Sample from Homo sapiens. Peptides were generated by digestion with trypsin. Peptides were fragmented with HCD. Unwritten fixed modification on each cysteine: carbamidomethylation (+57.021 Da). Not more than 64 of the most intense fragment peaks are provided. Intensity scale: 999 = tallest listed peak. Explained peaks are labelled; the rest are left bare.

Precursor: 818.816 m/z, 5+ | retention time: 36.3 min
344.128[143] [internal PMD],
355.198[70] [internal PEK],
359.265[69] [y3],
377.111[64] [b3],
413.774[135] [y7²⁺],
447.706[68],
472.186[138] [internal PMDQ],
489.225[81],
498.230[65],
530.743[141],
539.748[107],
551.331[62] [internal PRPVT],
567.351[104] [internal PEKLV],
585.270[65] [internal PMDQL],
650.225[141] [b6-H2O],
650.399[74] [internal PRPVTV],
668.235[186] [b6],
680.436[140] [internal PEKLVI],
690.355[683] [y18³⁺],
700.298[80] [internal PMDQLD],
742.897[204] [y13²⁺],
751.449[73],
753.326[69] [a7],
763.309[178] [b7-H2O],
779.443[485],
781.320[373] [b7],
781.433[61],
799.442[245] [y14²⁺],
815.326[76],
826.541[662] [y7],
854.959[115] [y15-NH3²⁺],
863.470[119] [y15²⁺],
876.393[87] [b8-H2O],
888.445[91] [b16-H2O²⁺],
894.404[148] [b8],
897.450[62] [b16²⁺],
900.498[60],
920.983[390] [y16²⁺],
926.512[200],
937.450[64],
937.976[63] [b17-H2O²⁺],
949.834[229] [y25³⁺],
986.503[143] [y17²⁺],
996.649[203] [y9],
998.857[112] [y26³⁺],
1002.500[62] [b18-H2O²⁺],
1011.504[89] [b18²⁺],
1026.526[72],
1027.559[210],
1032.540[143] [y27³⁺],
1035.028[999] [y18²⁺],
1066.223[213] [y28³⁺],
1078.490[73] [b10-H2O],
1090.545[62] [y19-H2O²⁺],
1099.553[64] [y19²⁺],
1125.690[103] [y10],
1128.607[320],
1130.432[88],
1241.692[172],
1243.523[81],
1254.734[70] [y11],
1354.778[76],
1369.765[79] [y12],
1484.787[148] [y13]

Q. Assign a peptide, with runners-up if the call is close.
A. CSEGSFLLTTFPRPVTVEPMDQLDDEEGLPEKLVIK
Confidence in the match: 99%

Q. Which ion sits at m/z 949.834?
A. That's y25³⁺ at m/z 949.834, in other words the last 25 residues (PRPVTVEPMDQLDDEEGLPEKLVIK), charge 3+.

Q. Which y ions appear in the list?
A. y3, y7, y9, y10, y11, y12, y13, y14, y15, y16, y17, y18, y19, y25, y26, y27 and y28.

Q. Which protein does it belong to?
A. Non-POU domain-containing octamer-binding protein (NONO, Q15233), residues 208 to 243.